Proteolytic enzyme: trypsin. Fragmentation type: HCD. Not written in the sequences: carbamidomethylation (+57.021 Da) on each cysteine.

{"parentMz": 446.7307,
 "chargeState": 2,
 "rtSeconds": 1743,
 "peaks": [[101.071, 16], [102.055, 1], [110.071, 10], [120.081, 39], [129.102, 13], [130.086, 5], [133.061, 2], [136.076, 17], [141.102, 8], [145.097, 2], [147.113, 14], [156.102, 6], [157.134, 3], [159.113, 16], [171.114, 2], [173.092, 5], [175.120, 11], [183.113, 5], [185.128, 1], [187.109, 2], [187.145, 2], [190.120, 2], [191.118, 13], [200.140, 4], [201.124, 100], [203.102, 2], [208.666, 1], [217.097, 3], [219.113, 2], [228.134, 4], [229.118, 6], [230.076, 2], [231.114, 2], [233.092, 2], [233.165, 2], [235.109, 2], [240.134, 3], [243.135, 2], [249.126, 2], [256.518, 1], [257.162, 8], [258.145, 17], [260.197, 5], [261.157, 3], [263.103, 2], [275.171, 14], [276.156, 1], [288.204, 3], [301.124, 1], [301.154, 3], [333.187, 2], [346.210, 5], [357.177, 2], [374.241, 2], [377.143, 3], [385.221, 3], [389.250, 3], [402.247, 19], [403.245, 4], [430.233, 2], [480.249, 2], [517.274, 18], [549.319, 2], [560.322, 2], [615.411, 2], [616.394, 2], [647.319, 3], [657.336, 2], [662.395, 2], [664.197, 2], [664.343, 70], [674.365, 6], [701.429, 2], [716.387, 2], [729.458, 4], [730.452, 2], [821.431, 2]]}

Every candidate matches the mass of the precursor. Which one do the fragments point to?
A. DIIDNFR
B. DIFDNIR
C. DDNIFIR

B fits best. Matched ions (b and y): 3 for A, 6 for B and 3 for C.

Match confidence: 0.95
Peak annotations: 120.081 imm(F), 175.120 y1, 200.140 NI-28 internal, 201.124 a2, 228.134 NI internal, 229.118 b2, 230.076 DN internal, 235.109 FD-28 internal, 263.103 FD internal, 288.204 y2, 385.221 y3-17, 402.247 y3, 517.274 y4, 647.319 y5-17, 664.343 y5